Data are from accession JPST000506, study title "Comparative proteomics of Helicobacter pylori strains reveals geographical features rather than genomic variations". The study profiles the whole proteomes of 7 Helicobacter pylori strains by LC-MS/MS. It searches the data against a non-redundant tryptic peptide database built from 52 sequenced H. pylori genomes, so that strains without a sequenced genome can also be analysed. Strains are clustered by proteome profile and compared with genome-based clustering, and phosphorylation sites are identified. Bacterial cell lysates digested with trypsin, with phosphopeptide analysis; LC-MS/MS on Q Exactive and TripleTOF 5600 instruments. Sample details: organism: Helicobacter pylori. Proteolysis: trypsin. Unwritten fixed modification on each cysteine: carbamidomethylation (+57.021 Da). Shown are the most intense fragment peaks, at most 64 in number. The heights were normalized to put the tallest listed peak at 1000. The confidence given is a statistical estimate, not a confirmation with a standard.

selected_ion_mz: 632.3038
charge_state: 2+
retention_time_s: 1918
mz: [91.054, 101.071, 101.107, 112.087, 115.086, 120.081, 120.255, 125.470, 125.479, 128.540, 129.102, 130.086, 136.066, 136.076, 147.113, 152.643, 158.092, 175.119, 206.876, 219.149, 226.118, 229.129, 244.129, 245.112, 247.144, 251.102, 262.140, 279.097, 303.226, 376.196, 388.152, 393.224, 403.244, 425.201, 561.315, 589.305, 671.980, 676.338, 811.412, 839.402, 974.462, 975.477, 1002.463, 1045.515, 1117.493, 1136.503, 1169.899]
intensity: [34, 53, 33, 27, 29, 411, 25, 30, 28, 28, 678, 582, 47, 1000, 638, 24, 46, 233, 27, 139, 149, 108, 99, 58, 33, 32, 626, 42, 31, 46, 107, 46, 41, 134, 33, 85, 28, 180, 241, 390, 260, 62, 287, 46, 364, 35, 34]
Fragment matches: 147.113 is y1 +K; 262.140 is y2 +D; 425.201 is y3 +Y; 247.144 is b2 +FV; 403.244 is b3 +R; 589.305 is b5 +GE; 676.338 is b6 +S; 839.402 is b7 +Y; 1002.463 is b8 +Y; 1117.493 is b9 +D; 129.102 is y1-H2O; 130.086 is y1-NH3; 244.129 is y2-H2O; 245.112 is y2-NH3; 229.129 is b2-H2O; 219.149 is a2; 561.315 is a5; 811.412 is a7; 251.102 is internal-SY; 279.097 is internal-YD; 101.107 is Imm-K; 112.087 is Imm-R-NH3; 120.081 is Imm-F; 136.076 is Imm-Y
Assignment: FVRGESYYDK, 99%
Modifications: none
Formula: C58H82N14O18
Precursor error: -0.1 ppm
Source protein: Signal recognition particle receptor FtsY (ftsY, Q9ZL80)
Residues: 67-76
Observed mass: 1262.593 Da
Stretches of unproven order: F1-V2, G4-E5